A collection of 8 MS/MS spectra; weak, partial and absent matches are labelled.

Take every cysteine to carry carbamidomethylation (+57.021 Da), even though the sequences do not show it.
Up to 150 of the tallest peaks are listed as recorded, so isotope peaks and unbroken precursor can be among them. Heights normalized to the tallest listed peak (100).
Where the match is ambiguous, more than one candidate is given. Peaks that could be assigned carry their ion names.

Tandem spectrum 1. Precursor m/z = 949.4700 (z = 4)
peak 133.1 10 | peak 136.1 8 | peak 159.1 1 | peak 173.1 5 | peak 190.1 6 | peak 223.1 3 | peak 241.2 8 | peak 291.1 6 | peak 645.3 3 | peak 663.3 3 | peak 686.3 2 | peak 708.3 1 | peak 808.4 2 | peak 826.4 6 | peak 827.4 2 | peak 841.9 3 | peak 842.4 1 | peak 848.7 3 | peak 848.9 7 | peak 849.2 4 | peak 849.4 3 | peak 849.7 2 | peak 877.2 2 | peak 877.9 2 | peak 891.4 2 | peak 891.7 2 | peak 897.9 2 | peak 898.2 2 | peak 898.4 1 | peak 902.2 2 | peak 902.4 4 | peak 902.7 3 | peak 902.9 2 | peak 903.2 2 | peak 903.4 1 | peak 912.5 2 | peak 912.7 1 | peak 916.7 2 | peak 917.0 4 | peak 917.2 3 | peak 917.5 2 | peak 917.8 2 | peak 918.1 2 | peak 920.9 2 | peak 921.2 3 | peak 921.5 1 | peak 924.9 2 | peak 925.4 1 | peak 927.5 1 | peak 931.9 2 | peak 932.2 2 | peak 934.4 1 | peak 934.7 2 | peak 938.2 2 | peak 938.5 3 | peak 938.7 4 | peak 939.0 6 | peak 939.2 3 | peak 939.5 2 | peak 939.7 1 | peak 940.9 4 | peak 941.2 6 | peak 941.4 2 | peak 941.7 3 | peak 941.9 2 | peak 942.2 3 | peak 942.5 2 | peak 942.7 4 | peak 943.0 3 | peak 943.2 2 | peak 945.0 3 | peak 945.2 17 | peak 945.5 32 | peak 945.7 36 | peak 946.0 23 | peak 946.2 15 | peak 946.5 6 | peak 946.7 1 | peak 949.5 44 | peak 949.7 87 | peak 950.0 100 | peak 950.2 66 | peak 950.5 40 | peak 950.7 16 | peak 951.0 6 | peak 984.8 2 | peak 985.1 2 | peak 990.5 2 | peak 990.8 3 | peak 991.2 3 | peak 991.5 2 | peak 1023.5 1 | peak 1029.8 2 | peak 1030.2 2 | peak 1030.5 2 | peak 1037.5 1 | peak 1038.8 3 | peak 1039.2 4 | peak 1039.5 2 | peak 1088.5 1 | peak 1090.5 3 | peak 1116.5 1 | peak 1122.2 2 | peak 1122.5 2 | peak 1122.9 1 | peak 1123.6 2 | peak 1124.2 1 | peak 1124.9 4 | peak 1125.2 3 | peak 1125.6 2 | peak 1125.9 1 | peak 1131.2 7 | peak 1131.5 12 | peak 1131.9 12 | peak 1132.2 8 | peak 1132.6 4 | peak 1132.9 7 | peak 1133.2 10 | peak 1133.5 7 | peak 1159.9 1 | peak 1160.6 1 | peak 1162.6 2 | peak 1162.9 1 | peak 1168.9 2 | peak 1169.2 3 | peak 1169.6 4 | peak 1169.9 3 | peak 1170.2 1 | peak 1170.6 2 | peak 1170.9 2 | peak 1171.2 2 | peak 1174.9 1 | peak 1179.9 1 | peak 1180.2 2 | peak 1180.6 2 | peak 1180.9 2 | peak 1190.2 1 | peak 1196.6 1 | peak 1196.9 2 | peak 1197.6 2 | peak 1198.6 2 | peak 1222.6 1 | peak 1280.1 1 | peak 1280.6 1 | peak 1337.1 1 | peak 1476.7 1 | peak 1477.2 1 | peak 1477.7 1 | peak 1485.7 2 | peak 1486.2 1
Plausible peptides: no peptide assigned
Precursor neutral mass: 3793.851 Da

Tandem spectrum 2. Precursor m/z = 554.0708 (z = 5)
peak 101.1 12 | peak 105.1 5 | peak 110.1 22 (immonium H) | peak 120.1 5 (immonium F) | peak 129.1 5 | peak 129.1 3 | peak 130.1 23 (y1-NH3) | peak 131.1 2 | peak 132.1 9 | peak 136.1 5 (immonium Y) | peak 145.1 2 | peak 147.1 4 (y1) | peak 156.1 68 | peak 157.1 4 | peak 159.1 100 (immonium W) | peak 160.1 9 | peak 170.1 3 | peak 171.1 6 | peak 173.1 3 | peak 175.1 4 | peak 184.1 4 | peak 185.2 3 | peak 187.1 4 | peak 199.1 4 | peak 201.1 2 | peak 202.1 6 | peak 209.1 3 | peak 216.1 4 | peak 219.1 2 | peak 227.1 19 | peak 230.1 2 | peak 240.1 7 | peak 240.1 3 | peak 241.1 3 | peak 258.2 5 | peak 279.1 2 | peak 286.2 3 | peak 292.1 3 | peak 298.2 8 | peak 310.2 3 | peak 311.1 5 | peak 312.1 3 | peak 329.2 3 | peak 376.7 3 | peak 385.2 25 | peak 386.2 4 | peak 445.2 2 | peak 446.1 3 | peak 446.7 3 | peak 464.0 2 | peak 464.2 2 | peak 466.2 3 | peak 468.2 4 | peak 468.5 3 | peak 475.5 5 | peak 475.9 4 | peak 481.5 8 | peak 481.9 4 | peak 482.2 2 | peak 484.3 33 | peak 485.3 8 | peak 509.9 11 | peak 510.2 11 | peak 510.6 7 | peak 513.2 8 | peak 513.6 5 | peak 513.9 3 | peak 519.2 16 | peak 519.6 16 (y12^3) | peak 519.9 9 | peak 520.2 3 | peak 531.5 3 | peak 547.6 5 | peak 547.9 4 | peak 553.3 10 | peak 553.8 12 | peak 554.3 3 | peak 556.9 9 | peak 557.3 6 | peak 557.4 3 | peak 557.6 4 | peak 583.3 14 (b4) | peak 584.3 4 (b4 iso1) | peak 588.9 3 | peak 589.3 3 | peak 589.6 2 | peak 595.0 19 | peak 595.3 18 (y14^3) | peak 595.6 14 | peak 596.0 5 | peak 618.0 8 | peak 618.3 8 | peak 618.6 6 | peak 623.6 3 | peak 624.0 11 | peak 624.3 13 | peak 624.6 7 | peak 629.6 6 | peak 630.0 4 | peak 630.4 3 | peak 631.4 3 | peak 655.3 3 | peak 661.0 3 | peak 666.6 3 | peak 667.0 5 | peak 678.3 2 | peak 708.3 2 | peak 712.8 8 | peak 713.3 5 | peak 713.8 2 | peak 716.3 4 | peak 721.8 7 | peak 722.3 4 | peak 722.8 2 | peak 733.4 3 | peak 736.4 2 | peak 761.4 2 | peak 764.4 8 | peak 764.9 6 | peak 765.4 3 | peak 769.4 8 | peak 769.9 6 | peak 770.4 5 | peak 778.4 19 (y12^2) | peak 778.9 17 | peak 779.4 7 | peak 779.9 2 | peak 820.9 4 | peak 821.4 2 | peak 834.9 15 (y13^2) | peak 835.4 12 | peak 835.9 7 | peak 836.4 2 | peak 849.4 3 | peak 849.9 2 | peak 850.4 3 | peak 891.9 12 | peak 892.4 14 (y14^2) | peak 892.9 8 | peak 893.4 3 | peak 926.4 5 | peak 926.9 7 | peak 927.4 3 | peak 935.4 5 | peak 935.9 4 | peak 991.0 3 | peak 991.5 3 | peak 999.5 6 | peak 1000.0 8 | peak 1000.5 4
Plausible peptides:
- PY[+79.9663]LETYHNLLWM[+15.9949]RSKFSEDIK (55%)
- PYLET[+79.9663]YHNLLWM[+15.9949]RSKFSEDIK (30%)
- PYLETY[+79.9663]HNLLWM[+15.9949]RSKFSEDIK (5%)
The doubt is over which residue is modified.
Precursor neutral mass: 2765.318 Da

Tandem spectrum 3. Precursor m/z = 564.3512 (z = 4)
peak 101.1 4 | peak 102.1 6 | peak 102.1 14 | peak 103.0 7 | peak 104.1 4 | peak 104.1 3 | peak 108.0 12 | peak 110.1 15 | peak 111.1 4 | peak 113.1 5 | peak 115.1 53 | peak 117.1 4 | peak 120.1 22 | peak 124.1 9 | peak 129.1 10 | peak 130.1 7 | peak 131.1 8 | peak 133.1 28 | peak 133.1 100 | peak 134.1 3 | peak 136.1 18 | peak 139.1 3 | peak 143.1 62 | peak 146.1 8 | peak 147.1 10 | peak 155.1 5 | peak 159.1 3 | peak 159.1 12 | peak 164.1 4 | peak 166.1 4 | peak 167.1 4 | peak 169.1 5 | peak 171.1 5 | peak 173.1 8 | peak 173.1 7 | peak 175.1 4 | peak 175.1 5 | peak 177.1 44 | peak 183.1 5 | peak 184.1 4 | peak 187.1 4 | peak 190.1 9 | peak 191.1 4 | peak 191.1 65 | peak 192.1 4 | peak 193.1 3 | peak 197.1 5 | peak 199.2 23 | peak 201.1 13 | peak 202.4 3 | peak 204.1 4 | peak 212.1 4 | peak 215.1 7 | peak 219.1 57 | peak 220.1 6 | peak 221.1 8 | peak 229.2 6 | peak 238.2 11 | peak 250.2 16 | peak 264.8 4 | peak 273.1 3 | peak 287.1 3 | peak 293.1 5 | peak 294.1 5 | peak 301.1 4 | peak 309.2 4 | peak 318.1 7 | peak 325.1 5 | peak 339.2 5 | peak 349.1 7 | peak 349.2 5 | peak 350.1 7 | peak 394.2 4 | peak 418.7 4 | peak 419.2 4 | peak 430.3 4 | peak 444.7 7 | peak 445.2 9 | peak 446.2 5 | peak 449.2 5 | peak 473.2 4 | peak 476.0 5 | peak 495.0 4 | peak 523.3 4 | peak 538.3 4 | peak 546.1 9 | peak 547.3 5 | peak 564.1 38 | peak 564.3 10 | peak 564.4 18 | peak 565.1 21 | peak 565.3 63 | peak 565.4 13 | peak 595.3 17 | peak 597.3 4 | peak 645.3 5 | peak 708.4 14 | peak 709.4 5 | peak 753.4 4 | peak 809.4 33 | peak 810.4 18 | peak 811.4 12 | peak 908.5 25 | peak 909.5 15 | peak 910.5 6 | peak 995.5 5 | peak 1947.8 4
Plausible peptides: no peptide assigned
Precursor neutral mass: 2253.376 Da

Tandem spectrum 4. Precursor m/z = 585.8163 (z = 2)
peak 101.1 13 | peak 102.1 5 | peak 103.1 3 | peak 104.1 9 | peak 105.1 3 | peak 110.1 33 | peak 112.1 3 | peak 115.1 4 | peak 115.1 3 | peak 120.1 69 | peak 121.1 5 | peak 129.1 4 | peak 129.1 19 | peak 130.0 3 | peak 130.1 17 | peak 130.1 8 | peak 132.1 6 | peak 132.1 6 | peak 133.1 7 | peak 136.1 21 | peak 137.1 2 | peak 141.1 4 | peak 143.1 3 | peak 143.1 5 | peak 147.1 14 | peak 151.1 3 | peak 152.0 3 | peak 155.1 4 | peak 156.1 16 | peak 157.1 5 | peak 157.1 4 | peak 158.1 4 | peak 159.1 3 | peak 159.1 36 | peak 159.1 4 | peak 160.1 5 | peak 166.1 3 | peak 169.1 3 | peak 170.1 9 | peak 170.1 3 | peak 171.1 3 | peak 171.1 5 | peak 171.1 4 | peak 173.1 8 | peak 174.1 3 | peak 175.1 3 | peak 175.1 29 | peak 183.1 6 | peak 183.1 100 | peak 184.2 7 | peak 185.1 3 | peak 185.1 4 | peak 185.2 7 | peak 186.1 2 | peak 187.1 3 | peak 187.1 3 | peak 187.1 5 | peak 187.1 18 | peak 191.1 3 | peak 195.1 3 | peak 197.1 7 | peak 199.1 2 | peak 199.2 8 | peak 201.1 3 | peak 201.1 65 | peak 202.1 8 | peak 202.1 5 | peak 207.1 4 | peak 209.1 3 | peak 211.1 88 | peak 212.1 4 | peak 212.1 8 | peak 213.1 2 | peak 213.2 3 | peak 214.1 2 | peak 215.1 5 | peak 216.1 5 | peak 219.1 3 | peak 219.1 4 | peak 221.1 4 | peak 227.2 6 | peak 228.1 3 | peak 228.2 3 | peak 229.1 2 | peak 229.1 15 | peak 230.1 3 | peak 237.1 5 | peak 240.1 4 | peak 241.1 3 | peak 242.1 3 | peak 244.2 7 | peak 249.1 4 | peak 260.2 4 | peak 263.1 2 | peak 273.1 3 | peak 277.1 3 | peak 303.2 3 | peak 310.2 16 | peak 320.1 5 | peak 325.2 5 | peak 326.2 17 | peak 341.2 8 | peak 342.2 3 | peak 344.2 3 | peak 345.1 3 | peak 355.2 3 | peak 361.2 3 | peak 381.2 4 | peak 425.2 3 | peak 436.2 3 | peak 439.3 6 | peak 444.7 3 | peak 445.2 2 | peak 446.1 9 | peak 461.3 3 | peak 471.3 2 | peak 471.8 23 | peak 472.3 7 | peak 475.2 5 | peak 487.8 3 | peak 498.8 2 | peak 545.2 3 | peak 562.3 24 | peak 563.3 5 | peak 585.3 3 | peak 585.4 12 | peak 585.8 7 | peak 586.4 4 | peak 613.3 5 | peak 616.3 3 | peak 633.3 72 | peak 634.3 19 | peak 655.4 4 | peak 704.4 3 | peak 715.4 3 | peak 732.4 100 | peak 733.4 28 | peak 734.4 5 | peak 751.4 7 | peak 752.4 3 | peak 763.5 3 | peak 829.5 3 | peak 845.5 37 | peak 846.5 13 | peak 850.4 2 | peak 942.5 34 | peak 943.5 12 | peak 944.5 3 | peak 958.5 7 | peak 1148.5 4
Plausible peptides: no reliable match
Precursor neutral mass: 1169.618 Da

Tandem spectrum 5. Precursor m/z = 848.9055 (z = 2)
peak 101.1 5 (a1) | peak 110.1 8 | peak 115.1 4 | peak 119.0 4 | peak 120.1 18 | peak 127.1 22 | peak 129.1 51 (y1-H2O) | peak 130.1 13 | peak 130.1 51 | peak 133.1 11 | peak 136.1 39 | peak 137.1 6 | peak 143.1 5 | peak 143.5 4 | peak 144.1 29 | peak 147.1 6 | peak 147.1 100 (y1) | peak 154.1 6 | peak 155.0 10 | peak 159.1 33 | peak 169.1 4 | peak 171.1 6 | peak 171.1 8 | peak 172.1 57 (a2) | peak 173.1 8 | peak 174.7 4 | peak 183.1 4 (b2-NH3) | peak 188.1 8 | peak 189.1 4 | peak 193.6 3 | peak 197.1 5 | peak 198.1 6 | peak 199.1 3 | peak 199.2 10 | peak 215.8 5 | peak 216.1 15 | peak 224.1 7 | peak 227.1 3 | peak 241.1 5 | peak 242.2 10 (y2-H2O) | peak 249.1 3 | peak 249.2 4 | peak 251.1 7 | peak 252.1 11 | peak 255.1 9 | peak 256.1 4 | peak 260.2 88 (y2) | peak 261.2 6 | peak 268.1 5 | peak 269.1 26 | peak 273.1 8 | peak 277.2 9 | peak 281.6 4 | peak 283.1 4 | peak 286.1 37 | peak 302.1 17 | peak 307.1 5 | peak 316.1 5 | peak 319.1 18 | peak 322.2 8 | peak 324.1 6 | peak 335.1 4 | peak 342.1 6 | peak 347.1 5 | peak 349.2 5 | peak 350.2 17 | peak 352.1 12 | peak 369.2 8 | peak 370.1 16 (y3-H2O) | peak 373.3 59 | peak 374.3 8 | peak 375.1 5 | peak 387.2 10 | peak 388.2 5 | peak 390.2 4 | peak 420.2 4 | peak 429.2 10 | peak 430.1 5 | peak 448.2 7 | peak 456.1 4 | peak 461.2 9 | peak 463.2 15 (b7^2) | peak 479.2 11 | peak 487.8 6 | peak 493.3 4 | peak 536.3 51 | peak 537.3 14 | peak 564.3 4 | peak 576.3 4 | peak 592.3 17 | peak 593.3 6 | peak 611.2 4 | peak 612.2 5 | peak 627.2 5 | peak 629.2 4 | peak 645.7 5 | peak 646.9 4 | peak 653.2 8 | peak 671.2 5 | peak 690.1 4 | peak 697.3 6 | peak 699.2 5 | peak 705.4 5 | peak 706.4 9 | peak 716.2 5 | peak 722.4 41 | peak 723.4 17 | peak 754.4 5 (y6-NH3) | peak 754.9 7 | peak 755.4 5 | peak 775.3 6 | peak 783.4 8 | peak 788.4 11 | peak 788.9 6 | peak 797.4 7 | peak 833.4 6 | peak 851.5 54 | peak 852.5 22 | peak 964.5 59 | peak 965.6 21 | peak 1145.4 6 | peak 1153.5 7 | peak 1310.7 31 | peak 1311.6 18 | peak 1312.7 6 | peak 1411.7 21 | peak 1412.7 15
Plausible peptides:
- KAY[+79.9663]IQQLESS[+79.9663]KLK picked at isotope +1 (45%)
- KAYIQQLES[+79.9663]S[+79.9663]KLK picked at isotope +1 (25%)
- KAY[+79.9663]IQQLES[+79.9663]SKLK picked at isotope +1 (15%)
The doubt is over which residue is modified.
Precursor neutral mass: 1695.796 Da (M+1 peak)

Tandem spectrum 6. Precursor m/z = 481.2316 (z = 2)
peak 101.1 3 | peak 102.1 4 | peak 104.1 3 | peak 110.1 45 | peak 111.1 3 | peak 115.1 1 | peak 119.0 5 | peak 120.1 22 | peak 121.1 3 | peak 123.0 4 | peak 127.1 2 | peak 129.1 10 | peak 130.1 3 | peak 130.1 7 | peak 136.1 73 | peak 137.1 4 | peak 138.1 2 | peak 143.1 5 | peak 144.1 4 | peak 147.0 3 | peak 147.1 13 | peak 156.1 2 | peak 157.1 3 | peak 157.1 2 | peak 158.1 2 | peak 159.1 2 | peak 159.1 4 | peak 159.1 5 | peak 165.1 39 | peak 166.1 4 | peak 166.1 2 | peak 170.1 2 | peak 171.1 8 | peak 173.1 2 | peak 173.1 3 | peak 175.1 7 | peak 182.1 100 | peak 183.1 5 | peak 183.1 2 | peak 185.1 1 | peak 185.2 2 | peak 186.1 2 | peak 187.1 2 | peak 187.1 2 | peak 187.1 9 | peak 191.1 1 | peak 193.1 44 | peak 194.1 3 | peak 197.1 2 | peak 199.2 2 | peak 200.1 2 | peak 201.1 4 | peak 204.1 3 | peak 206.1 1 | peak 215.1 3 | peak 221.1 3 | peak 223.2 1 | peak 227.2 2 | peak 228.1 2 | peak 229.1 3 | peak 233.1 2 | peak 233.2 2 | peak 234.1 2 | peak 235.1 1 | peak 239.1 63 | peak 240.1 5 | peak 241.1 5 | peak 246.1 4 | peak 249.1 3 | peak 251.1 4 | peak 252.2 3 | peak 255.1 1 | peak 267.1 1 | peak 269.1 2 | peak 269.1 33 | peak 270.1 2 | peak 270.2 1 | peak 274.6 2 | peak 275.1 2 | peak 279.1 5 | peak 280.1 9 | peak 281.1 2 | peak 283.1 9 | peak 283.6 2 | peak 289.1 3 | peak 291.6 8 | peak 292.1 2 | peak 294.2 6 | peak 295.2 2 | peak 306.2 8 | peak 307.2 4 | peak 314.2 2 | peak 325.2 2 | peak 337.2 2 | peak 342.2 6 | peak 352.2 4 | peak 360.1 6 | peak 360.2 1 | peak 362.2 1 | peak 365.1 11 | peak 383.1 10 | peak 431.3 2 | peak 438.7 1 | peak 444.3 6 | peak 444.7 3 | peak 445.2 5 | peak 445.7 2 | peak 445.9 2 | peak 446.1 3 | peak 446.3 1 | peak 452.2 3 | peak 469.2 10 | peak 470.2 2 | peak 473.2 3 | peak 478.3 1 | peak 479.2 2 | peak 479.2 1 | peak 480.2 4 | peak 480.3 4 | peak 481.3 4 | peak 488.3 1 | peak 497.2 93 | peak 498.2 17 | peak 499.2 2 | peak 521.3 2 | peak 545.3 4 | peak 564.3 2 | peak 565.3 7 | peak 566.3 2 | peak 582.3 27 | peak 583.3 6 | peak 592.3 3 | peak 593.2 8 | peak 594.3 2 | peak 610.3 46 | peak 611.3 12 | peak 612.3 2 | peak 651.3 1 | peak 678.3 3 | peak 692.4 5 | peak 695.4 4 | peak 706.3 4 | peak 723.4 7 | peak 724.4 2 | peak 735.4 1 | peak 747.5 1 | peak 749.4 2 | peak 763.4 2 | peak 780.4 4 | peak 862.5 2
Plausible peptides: unidentified
Precursor neutral mass: 960.449 Da

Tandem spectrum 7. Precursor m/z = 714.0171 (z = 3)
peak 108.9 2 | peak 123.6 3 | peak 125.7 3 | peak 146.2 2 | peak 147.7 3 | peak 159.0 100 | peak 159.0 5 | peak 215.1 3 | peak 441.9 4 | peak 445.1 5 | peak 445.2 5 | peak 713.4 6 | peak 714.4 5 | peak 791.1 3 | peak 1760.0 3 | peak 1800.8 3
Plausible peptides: unknown
Precursor neutral mass: 2139.029 Da

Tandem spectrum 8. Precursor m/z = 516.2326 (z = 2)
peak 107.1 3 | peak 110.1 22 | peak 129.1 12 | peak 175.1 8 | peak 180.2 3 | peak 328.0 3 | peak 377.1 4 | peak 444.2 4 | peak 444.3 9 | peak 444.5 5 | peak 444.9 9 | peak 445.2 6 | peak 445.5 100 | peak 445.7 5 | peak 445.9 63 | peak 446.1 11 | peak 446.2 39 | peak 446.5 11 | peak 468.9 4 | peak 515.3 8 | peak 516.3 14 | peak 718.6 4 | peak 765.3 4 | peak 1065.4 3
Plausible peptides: no confident match
Precursor neutral mass: 1030.451 Da

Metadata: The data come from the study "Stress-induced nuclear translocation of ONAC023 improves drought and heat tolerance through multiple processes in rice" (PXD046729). Derived from Oryza sativa. Conditions of this sample: strain: Zhonghua 11 (japonica); material: seedlings; extract: anti-FLAG immunoprecipitation, in-gel trypsin digest. MS/MS acquired on LTQ Orbitrap Velos. Fragment m/z values are accurate only to about 0.5.